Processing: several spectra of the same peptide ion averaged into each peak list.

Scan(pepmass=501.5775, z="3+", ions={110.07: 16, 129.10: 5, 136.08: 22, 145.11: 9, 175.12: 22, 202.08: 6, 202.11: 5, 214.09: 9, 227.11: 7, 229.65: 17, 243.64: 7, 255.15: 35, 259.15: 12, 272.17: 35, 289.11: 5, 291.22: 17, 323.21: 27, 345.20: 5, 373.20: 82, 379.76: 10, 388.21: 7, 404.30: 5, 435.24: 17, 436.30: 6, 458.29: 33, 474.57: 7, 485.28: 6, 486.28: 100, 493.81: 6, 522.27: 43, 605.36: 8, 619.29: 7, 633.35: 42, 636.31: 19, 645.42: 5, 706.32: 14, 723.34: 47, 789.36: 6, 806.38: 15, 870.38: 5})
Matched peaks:
175.12: y1+ +R
272.17: y2+ +P
435.24: y3+ +Y
522.27: y4+ +S
636.31: y5+ +N
723.34: y6+ +S
870.38: y7+ +M[+15.9949]
259.15: b1+ +[+144.1021]-N
373.20: b2+ +N
486.28: b3+ +I
633.35: b4+ +F
255.15: y2-NH3+
619.29: y5-NH3+
706.32: y6-NH3+
806.38: y7-CH4SO+
345.20: a2+
458.29: a3+
605.36: a4+
202.08: int SN
289.11: int SNS
136.08: imm(Y)
145.11: intact tag
Putative peptide: [+144.1021]-NNIFM[+15.9949]SNSYPR
Conf.: 0.99
Other possibilities: none found
Theoretical neutral mass: 1501.7105 Da
Share of listed intensity explained: 78%
Backbone bonds with an ion: 10 of 10
Residues the ladder does not order: none

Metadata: This one is from Plasmodium falciparum. Fragmentation mode: HCD.